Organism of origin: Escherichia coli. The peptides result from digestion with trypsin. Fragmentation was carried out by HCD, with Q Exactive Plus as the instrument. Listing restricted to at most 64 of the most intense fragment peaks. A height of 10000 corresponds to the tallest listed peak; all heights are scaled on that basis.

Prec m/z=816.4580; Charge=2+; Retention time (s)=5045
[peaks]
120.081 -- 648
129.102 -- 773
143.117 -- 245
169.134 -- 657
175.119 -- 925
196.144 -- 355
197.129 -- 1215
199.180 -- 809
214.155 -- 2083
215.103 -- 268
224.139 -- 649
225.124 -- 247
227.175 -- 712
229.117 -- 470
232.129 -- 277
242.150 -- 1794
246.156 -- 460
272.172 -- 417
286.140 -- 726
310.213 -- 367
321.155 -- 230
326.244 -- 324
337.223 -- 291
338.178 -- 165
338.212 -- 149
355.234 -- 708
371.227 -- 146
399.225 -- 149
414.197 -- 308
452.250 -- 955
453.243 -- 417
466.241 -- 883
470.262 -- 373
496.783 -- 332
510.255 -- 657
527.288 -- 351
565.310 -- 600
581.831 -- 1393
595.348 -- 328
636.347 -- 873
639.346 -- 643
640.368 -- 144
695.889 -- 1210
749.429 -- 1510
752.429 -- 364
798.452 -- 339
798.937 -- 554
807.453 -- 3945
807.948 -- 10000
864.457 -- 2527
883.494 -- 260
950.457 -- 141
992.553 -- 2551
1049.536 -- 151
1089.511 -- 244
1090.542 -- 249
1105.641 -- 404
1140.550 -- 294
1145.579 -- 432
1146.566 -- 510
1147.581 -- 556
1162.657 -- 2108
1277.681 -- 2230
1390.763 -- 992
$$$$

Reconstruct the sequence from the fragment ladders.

From precursor m/z 816.4580 and charge 2+, the neutral mass comes to 1630.901 Da.

y series, read from the C-terminus, starting from water plus a proton (19.018):
y1 175.119: +156.101 = R
y2 338.178: +163.059 = Y
y3 466.241: +128.063 = Q
y4 565.310: +99.069 = V
y5 636.347: +71.037 = A
y6 749.429: +113.082 = L/I
y7 864.457: +115.028 = D
y8 992.553: +128.096 = K
y9 1105.641: +113.088 = L/I
y10 1162.657: +57.016 = G
y11 1277.681: +115.024 = D
y12 1390.763: +113.082 = L/I
Beyond the last y ion, up to the whole peptide (MH+): 241.15 = a mass that would fit L/I + Q

From the N-terminus, the b series, with one proton (1.007) as its origin:
b2 242.150: +241.143 = a mass that would fit L/I + Q
b3 355.234: +113.084 = L/I
b4 470.262: +115.028 = D
b5 527.288: +57.026 = G
b6 640.368: +113.080 = L/I
b8 883.494: +243.126 = a mass that would fit D + K, or R + S

Reading, N- to C-terminus: [241.143 Da]LDGLKDLAVQYR (unresolved stretches are given as masses). Read L as L or I.

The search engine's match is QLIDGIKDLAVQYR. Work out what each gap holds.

241.143 = QL (calculated 241.143)
Its calculated mass is 1630.904 Da, and the precursor gives 1630.901.

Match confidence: secure, 99%
Ions assigned: 175.12 y1 | 199.18 int(LI-CO) | 214.16 a2 | 224.14 b2-H2O | 225.12 b2-NH3 | 227.18 int(LI) | 229.12 int(ID) | 242.15 b2 | 286.14 int(IDG) | 321.16 y2-NH3 | 337.22 b3-H2O | 338.18 y2 | 338.21 b3-NH3 | 355.23 b3 | 399.23 int(LIDG) | 452.25 b4-H2O | 466.24 y3 | 470.26 b4 | 496.78 y8²⁺ | 510.26 b5-NH3 | 527.29 b5 | 565.31 y4 | 581.83 y10²⁺ | 636.35 y5 | 639.35 y11²⁺ | 640.37 b6 | 695.89 y12²⁺ | 749.43 y6 | 752.43 y13²⁺ | 807.45 prec-H2O²⁺ | 807.95 prec-NH3²⁺ | 864.46 y7 | 883.49 b8 | 992.55 y8 | 1105.64 y9 | 1162.66 y10 | 1277.68 y11 | 1390.76 y12